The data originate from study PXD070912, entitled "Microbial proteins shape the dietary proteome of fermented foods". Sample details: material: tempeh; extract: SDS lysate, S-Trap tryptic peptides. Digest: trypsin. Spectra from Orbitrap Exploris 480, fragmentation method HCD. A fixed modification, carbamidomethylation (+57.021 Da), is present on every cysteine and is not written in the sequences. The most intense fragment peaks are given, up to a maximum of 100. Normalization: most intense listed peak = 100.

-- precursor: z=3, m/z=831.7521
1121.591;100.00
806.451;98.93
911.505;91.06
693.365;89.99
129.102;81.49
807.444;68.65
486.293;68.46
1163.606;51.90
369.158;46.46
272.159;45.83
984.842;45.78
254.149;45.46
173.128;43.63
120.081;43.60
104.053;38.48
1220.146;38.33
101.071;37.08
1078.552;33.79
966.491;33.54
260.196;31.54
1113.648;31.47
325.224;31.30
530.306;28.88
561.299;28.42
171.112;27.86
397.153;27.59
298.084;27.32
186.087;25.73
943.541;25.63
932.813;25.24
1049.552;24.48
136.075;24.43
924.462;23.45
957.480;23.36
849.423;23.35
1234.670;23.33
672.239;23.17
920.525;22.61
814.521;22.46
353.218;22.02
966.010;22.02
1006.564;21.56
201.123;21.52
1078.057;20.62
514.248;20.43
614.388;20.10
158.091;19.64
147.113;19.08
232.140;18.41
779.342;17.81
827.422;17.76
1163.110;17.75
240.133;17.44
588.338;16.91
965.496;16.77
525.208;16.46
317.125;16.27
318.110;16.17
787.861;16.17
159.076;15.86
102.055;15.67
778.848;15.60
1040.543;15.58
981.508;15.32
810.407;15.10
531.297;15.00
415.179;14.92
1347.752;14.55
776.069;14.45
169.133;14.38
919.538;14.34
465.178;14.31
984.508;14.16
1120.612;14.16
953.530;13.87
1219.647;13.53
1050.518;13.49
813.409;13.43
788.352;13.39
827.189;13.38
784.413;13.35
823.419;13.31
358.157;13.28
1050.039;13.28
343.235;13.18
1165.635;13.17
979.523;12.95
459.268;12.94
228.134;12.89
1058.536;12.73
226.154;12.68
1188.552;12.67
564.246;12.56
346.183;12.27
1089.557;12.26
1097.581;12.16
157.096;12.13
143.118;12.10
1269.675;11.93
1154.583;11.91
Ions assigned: {"232.140": "y2", "346.183": "y3", "459.268": "y4", "530.306": "y5", "693.365": "y6", "806.451": "y7", "919.538": "y8", "1006.564": "y9", "1120.612": "y10", "965.496": "y17²⁺", "318.110": "b3", "465.178": "b4", "564.246": "b5", "1188.552": "b10", "787.861": "b14²⁺", "158.091": "y1-NH3", "778.848": "b14-H2O²⁺", "779.342": "b14-NH3²⁺", "159.076": "a2", "104.053": "immonium M", "120.081": "immonium F", "136.075": "immonium Y"}
Top hit: N(deam)AMFVPHYNLNANSIIYALNGR
Estimated probability: 40%